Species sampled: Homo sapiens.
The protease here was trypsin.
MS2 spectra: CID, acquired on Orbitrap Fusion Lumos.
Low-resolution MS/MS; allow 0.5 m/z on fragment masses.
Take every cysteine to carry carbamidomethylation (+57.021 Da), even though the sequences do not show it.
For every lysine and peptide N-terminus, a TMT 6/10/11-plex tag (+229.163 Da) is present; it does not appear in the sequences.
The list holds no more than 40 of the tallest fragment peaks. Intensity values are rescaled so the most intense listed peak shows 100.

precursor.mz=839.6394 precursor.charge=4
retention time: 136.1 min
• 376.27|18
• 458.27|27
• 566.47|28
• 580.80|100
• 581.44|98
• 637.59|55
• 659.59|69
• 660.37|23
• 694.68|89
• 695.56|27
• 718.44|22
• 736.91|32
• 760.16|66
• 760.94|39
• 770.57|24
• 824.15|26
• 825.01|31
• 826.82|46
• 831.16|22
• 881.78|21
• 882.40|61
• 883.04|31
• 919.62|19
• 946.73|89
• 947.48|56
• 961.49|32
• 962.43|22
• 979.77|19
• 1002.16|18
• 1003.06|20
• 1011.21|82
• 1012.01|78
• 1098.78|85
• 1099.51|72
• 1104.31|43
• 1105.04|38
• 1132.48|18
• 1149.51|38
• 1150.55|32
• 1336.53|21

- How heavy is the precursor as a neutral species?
  The value is 3354.528 Da, the product of (m/z − 1.00728) and 4.

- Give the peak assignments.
  376.27 is y1 +K | 580.80 is y7++ | 637.59 is y8++ +I | 760.16 is y10++ +MN | 824.15 is y11++ +E | 882.40 is y12++ +D | 946.73 is y13++ +E | 1011.21 is y14++ +E | 1104.31 is y15++ +W | 458.27 is b2 +DL | 718.44 is b4 +PY | 961.49 is b6 +DQ | 1149.51 is b8 +ST | 919.62 is b13++ | 1098.78 is b16++ +MNI | 1002.16 is y14-H2O++ | 1132.48 is b8-NH3 | 962.43 is b6 13C | 1150.55 is b8 13C

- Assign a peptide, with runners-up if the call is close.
  * DLPYDQSTWEEDEMNIPEYEEHK | 99%

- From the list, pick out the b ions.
  b2, b4, b6, b8, b13 and b16.

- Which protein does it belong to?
  Chromodomain-helicase-DNA-binding protein 3 (CHD3, Q12873), residues 655 to 677.